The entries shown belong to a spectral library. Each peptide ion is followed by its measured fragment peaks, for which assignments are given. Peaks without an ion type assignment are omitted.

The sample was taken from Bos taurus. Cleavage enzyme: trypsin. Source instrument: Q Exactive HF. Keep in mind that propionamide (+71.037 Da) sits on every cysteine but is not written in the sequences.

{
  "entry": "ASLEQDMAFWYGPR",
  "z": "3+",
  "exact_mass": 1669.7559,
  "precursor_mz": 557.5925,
  "m_z": [120.0808,136.0757,159.0774,159.0916,173.1283,175.1190,191.1175,201.1233,219.1127,244.0926,272.1714,329.1930,331.1596,492.2567,644.2870,678.3330,825.3974,896.4474],
  "int": [1.00,0.21,0.05,0.44,0.20,0.11,0.46,0.14,0.23,0.05,0.05,0.30,0.09,0.52,0.08,0.31,0.16,0.07],
  "ann": ["imm. F","imm. Y","b2+","imm. W","int SL-CO","y1+","int AF-CO","int SL","int AF","int QD","y2+","y3+","y5-NH3++","y4+","b6+","y5+","y6+","y7+"]
}
Confidence: 99%

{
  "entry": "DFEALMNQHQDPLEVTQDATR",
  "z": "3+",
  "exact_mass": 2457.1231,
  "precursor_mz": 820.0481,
  "m_z": [175.1185,235.1075,263.1020,347.2026,392.1440,463.1796,691.3376,790.4033,810.8818,919.4430,941.9370,998.4792,998.9785,1033.9882,1129.5779,1244.6053,1329.5646,1372.6570],
  "int": [0.22,1.00,0.47,0.18,0.39,0.33,0.47,0.45,0.14,0.27,0.27,0.20,0.29,0.17,0.47,0.17,0.14,0.13],
  "ann": ["y1+","a2+","b2+","y3+","b3+","b4+","y6+","y7+","y14-NH3++","y8+","y16++","y17++","y17++ iso1","y18++","y10+","y11+","b11+","y12+"]
}
Confidence: 99%